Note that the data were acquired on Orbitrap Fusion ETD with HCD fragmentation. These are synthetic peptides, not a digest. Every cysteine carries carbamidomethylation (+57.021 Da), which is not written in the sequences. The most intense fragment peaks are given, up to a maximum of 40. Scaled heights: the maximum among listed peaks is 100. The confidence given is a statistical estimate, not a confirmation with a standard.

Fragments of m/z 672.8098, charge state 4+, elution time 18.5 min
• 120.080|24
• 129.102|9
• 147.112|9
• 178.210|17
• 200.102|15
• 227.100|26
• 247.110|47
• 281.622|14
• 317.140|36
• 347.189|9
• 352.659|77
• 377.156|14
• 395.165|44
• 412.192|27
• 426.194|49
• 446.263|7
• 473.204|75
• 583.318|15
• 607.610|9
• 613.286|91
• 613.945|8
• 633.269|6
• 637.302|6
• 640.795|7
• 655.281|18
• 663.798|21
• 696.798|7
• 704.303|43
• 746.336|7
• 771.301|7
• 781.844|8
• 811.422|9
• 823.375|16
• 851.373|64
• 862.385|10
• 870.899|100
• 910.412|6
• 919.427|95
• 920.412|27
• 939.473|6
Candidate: HTEHGAAFPPGSSCGQQQEVHVAEK
Assignment confidence: very likely, 90%
Could also be: none in contention
Modified residues: only the fixed ones
Molecular formula: C113H170N36O39S
Monoisotopic mass: 2687.2147 Da
Error: -1.7 ppm
Cleavages seen: 11 of 24
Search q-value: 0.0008
What each peak is:
- y(1), 147.112
- y(3), 347.189
- y(4), 446.263
- y(5), 583.318
- y(7), 811.422
- y(8), 939.473
- y(16)(2+), 870.899
- y(17)(2+), 919.427
- y(17)(3+), 613.286
- b(5)(2+), 281.622
- b(6), 633.269
- b(6)(2+), 317.140
- b(7), 704.303
- b(7)(2+), 352.659
- b(8), 851.373
- b(8)(2+), 426.194
- y(1)-18, 129.102
- y(16)-17(2+), 862.385
- y(17)-18(2+), 910.412
- a(8), 823.375
- GAA internal, 200.102
- EHGA internal, 395.165
- imm. F, 120.080